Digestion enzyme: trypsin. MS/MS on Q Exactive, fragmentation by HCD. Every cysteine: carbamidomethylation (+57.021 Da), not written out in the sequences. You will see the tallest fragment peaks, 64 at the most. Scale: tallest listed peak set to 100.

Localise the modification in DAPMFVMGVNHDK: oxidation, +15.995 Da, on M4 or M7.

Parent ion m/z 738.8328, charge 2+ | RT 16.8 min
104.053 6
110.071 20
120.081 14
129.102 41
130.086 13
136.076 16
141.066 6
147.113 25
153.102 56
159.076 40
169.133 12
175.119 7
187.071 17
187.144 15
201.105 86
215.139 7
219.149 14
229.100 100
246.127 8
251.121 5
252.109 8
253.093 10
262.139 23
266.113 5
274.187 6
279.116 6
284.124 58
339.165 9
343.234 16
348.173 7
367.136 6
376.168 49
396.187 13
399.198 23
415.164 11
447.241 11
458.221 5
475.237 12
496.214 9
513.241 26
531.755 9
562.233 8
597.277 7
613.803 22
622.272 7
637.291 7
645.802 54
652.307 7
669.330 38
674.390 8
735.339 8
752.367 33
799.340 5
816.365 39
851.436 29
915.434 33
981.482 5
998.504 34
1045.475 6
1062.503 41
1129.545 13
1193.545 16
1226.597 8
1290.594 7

With the modification at M7, the peptide reads DAPMFVM[+15.9949]GVNHDK. Take y7 at 816.365, y8 at 915.434 and y9 at 1062.503: this evidence fits M7 and not M4.

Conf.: 0.99
Labelled peaks:
| m/z | ion |
|---|---|
| 147.113 | y1 |
| 262.139 | y2 |
| 399.198 | y3 |
| 513.241 | y4 |
| 669.330 | y6 |
| 816.365 | y7 |
| 915.434 | y8 |
| 458.221 | y8^2+ |
| 1062.503 | y9 |
| 531.755 | y9^2+ |
| 1193.545 | y10 |
| 597.277 | y10^2+ |
| 1290.594 | y11 |
| 645.802 | y11^2+ |
| 187.071 | b2 |
| 284.124 | b3 |
| 415.164 | b4 |
| 562.233 | b5 |
| 129.102 | y1-18 |
| 130.086 | y1-17 |
| 496.214 | y4-17 |
| 652.307 | y6-17 |
| 752.367 | y7-64 |
| 799.340 | y7-17 |
| 851.436 | y8-64 |
| 998.504 | y9-64 |
| 1045.475 | y9-17 |
| 1129.545 | y10-64 |
| 1226.597 | y11-64 |
| 613.803 | y11-64^2+ |
| 637.291 | y11-17^2+ |
| 266.113 | b3-18 |
| 159.076 | a2 |
| 201.105 | internal PM-28 |
| 229.100 | internal PM |
| 251.121 | internal MF-28 |
| 252.109 | internal NH |
| 253.093 | internal HD |
| 279.116 | internal MF |
| 367.136 | internal NHD |
| 376.168 | internal PMF |
| 475.237 | internal PMFV |
| 622.272 | internal PMFVM[+15.9949] |
| 104.053 | immonium M |
| 110.071 | immonium H |
| 120.081 | immonium F |